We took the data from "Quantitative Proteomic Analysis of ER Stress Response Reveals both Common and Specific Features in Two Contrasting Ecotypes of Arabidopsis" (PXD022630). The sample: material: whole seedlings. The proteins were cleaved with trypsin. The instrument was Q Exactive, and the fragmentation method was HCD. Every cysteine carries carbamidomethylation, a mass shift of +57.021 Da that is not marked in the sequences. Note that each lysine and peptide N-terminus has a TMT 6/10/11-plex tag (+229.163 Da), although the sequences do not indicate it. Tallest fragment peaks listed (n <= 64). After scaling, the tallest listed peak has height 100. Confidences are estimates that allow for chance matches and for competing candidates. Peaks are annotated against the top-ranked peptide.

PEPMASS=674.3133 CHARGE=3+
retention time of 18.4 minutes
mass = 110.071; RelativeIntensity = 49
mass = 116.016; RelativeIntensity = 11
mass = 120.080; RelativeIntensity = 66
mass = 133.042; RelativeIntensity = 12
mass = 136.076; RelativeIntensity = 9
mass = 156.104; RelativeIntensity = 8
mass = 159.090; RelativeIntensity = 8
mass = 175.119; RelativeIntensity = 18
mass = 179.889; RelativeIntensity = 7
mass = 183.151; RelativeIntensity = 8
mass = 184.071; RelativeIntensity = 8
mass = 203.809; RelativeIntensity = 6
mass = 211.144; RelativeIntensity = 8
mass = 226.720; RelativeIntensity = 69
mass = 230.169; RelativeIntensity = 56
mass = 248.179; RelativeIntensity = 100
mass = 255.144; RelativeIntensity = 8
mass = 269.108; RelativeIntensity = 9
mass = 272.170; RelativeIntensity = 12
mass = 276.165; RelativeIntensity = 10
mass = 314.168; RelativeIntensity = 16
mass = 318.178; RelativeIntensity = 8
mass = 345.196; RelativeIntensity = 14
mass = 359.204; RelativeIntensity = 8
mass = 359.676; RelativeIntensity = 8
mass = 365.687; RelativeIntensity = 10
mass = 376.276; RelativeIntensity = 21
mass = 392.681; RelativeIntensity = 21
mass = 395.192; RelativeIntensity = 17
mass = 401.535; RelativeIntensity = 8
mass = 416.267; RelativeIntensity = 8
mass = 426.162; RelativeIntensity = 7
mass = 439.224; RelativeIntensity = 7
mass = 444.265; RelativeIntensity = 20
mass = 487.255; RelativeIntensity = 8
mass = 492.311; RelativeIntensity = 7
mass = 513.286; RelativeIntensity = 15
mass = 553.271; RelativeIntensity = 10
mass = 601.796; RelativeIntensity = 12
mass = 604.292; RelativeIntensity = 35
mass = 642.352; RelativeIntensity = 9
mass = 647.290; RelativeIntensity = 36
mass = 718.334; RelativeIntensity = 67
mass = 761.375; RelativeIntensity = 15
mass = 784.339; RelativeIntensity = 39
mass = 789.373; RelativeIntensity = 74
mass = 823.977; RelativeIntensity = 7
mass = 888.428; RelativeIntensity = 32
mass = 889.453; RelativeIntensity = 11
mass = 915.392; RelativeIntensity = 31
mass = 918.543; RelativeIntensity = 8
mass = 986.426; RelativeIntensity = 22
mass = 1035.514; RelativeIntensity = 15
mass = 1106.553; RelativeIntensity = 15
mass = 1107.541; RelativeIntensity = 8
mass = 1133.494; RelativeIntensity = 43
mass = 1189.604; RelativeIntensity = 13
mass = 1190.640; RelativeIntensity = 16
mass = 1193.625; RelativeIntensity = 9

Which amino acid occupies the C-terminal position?
R = arginine.

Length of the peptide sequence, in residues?
A total of 15 residues.

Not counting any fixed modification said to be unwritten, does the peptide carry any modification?
The answer is no.

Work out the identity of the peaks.
y1 +R = 175.119 | y2 +P = 272.170 | y3 +S = 359.204 | y4 +Q = 487.255 | y5 +C = 647.290 | y6 +H = 784.339 | y6^2 = 392.681 | y7 +M = 915.392 | y8 +A = 986.426 | y9 +F = 1133.494 | b1 +D = 345.196 | b2 +V = 444.265 | b3 +C = 604.292 | b4 +N = 718.334 | b5 +A = 789.373 | b6 +V = 888.428 | b7 +F = 1035.514 | b8 +A = 1106.553 | y2-NH3 = 255.144 | a2 = 416.267 | a5 = 761.375 | int(MH) = 269.108 | int(AVF) = 318.178 | imm H = 110.071 | imm F = 120.080 | imm C(cam) = 133.042 | tag ion = 230.169 | b8+i = 1107.541

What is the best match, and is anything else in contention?
DVCNAVFAMHCQSPR, 99%

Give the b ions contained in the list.
b1, b2, b3, b4, b5, b6, b7 and b8.

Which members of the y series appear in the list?
y1, y2, y3, y4, y5, y6, y7, y8 and y9.